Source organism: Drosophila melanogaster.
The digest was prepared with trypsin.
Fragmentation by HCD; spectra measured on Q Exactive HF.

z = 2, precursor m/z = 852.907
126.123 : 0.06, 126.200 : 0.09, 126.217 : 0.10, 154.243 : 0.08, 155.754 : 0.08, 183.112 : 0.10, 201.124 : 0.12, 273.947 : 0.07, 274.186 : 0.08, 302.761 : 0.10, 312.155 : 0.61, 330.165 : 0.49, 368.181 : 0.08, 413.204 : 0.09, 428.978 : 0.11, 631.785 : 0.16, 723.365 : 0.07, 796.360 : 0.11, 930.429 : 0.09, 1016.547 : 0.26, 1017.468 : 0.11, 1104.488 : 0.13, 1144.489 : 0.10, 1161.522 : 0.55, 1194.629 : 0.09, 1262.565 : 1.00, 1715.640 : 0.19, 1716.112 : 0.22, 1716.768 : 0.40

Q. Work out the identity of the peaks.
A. y12 = 1262.565 | b3-H2O = 312.155 | y11 = 1161.522 | b3 = 330.165 | y12^2 = 631.785 | y10 = 1104.488 | b2 = 201.124 | y9 = 1017.468 | y15^2 = 796.360 | y11-NH3 = 1144.489 | b2-H2O = 183.112 | y8 = 930.429 | y2 = 274.186

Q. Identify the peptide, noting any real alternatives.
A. {"ISEITGSSSSSEHEVR": "almost certain"}

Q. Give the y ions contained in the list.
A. y2, y8, y9, y10, y11, y12 and y15.

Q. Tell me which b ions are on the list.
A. b2 and b3.

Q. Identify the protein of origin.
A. FI02871p (CG9686-RA, B3DML7), residues 66 to 81 (shared; other genes: 2).